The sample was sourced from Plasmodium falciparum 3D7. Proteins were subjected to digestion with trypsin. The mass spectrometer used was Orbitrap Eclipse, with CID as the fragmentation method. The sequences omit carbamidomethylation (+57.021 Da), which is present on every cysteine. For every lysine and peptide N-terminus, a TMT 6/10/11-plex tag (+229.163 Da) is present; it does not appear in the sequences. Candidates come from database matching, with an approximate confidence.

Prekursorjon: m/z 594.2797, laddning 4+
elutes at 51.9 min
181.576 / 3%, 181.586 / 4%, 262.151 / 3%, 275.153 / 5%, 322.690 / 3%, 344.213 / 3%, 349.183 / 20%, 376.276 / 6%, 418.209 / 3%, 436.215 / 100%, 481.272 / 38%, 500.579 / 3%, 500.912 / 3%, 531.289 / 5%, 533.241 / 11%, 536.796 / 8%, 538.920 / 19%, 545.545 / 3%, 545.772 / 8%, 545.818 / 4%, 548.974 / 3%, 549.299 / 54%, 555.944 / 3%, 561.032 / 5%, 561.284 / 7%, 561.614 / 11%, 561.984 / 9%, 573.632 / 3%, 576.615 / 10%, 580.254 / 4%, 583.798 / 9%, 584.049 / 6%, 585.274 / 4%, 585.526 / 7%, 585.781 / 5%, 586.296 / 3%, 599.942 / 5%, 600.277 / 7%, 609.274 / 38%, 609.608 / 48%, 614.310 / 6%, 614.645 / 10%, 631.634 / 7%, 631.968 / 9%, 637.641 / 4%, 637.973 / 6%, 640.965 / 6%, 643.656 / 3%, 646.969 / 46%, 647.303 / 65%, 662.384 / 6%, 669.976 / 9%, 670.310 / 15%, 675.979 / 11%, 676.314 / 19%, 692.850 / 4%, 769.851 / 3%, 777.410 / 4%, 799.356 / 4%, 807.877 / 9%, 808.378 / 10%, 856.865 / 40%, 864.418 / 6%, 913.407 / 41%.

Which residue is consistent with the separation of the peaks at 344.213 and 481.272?
The gap equals 137.059 and corresponds to histidine (H), which has a residue mass of 137.059.

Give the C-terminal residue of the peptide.
R (arginine).

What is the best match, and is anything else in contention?
NHIHNQVDS[Phospho]QDDLLSSSR
Match probability: 99%

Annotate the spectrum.
262.151 -> y2+, 275.153 -> y5++, 322.690 -> y6-H2O++, 344.213 -> b1+, 349.183 -> y3+, 418.209 -> y4-H2O+, 436.215 -> y4+, 481.272 -> b2+, 531.289 -> y5-H2O+, 533.241 -> b11+++, 536.796 -> b7++, 549.299 -> y5+, 609.274 -> b13+++, 609.608 -> b13+++ isotope, 646.969 -> b14+++, 647.303 -> b14+++ isotope, 662.384 -> y6+, 675.979 -> b15+++, 676.314 -> b15+++ isotope, 692.850 -> b10-H3PO4++, 777.410 -> y7+, 799.356 -> b11++, 807.877 -> b12-H3PO4++, 808.378 -> b12-H3PO4++ isotope, 856.865 -> b12++, 864.418 -> b13-H3PO4++, 913.407 -> b13++

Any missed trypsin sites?
No missed cleavages.

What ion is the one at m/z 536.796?
m/z 536.796 is due to b7++, that is, the first 7 residues (NHIHNQV), charge 2+.